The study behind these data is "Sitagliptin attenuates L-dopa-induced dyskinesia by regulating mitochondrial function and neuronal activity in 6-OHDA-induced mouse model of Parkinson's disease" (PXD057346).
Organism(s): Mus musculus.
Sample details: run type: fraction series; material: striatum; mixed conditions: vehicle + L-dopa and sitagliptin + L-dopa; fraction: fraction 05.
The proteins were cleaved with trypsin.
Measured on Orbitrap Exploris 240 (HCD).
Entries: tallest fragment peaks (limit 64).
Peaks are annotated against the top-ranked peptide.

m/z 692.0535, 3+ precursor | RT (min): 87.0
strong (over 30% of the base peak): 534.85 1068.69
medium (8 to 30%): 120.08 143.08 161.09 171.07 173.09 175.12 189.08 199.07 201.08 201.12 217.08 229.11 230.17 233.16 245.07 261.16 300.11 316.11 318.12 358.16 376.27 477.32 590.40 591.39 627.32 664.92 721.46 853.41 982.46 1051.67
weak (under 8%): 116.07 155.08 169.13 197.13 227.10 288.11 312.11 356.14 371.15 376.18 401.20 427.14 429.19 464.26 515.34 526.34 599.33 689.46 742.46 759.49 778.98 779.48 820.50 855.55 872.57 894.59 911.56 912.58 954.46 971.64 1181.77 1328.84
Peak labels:
m/z 175.12: y1 +R
m/z 759.49: y4 +NIK(tmt)
m/z 872.57: y5 +L
m/z 971.64: y6 +V
m/z 1068.69: y7 +P
m/z 534.85: y7(2+)
m/z 1181.77: y8 +I
m/z 591.39: y8(2+)
m/z 1328.84: y9 +F
m/z 664.92: y9(2+)
m/z 721.46: y10(2+) +I
m/z 778.98: y11(2+) +D
m/z 189.08: b2 +TS
m/z 318.12: b3 +E
m/z 515.34: y2-NH3
m/z 742.46: y4-NH3
m/z 855.55: y5-NH3
m/z 1051.67: y7-NH3
m/z 526.34: y7-NH3(2+)
m/z 171.07: b2-H2O
m/z 300.11: b3-H2O
m/z 371.15: b4-H2O
m/z 161.09: a2
m/z 169.13: internal PV-CO
m/z 173.09: internal EA-CO
m/z 197.13: internal PV
m/z 199.07: internal SE-H2O
m/z 201.08: internal EA
m/z 201.12: internal DI-CO
m/z 217.08: internal SE
m/z 229.11: internal DI
m/z 233.16: internal IF-CO
m/z 245.07: internal ED
m/z 261.16: internal IF
m/z 288.11: internal SEA
m/z 316.11: internal AED
m/z 358.16: internal EDI
m/z 376.18: internal DIF
m/z 429.19: internal AEDI
m/z 120.08: imm. F
m/z 230.17: tag ion
m/z 779.48: y11(2+) isotope
What it could be:
1. TSEAEDIFIPVLNIK(tmt)R, 99%
Modified residues: a TMT 6/10/11-plex tag on K15
Theoretical neutral mass: 2073.1673 Da
Precursor error: -13.8 ppm
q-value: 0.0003
From protein: Exopolyphosphatase PRUNE1 (Prune1, Q8BIW1)
Precursor neutral mass: 2073.139 Da